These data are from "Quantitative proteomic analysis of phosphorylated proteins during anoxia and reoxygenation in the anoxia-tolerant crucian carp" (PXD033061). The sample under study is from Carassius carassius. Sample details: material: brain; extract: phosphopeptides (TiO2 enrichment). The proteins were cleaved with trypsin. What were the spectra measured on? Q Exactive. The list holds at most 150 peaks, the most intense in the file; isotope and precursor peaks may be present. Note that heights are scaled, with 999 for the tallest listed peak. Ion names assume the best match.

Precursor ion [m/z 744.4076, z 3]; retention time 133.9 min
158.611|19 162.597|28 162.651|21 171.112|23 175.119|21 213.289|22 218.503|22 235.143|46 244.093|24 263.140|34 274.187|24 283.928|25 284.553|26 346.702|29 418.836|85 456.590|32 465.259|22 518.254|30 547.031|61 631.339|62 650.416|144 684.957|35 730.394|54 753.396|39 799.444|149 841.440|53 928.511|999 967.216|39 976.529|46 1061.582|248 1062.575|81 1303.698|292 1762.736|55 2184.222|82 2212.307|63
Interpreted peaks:
175.119: y1+
274.187: y2+
518.254: y4+
631.339: y5+
928.511: y8+
263.140: b2+
1061.582: b9+
1303.698: b11+
976.529: y17-NH3++
465.259: b8-NH3++
235.143: a2+
Suggested sequence: YVPRAIFVDLEPTVIDEVR
Confidence: highly likely, 90%
Molecular formula: C103H163N25O30 | Calculated mass: 2230.1998 Da | Mass error: +0.5 ppm | Intensity explained: 60% | Neutral mass: 2230.201 Da | Order taken from the database: Y1-V2, P3-D9, L10-E11, P12-V14, D16-E17